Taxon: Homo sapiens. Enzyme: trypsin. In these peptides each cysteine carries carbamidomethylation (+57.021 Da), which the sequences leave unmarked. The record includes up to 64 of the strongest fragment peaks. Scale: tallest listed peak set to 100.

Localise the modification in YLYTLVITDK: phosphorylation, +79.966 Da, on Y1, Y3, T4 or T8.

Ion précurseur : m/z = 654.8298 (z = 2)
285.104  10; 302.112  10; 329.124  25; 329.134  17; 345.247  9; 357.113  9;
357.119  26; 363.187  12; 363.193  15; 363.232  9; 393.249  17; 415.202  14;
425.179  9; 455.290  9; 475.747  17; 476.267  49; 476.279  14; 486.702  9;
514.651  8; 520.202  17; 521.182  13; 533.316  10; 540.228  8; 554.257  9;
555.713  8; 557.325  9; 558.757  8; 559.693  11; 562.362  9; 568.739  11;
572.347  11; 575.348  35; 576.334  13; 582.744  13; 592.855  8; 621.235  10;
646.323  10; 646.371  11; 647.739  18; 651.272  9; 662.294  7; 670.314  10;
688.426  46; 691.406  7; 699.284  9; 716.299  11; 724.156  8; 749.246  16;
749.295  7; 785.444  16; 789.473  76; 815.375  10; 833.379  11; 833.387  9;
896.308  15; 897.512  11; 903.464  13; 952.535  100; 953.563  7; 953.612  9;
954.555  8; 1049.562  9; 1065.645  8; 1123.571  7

Y1 fits b2 at 357.119, y9(2+) at 533.316 and y8 at 952.535; the alternative, Y3, fails to. The evidence from b2 at 357.119, y7 at 789.473 and y8 at 952.535 fits Y1 and not T4. Evidence: y4 at 476.267, y7 at 789.473 and y8 at 952.535. Fits Y1. Does not fit T8. Y1 is the modified position, so the peptide reads Y(ph)LYTLVITDK.

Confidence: 99%
Interpreted peaks: 363.187 is y3, 476.267 is y4, 575.348 is y5, 688.426 is y6, 789.473 is y7, 952.535 is y8, 533.316 is y9(2+), 357.119 is b2, 621.235 is b4, 833.387 is b6, 557.325 is y5-H2O, 716.299 is b5-H2O, 815.375 is b6-H2O, 329.124 is a2, 646.323 is precursor-NH3(2+)